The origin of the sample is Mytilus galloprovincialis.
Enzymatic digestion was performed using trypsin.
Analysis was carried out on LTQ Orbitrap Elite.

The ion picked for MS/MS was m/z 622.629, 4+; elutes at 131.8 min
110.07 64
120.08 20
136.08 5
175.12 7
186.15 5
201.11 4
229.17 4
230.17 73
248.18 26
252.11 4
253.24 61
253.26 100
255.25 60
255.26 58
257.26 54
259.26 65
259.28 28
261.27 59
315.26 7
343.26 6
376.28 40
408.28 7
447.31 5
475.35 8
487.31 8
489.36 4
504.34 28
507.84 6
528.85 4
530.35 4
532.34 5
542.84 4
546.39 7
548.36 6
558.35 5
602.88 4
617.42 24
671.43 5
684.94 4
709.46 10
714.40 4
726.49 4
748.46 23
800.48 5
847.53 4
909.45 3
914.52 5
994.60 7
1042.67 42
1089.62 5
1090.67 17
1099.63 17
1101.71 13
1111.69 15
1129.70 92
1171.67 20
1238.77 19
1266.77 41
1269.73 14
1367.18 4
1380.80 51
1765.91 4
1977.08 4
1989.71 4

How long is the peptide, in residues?
It contains 15 residues.

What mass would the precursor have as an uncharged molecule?
The neutral mass is 2486.487 Da, from (m/z − 1.00728) × 4.

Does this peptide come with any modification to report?
Yes. Modification list: a TMT 6/10/11-plex tag on the N-terminus, a TMT 6/10/11-plex tag on K1 and a TMT 6/10/11-plex tag on K15.

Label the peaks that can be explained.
[(110.07, "H immonium"), (120.08, "F immonium"), (230.17, "cleaved tag"), (376.28, "y1"), (487.31, "y2-NH3"), (504.34, "y2"), (617.42, "y3"), (714.40, "y10-H2O²⁺"), (748.46, "y4"), (847.53, "y5"), (994.60, "y6"), (1042.67, "b5"), (1101.71, "a6"), (1111.69, "b6-H2O"), (1129.70, "b6"), (1238.77, "a7"), (1266.77, "b7"), (1380.80, "b8")]

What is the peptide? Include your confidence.
[+229.1629]-K[+229.1629]LVNESHNIFVMLQK[+229.1629]
Est. probability: 90%
Competing matches: [+229.1629]-LK[+229.1629]VNESHNIFVMLQK[+229.1629] 5%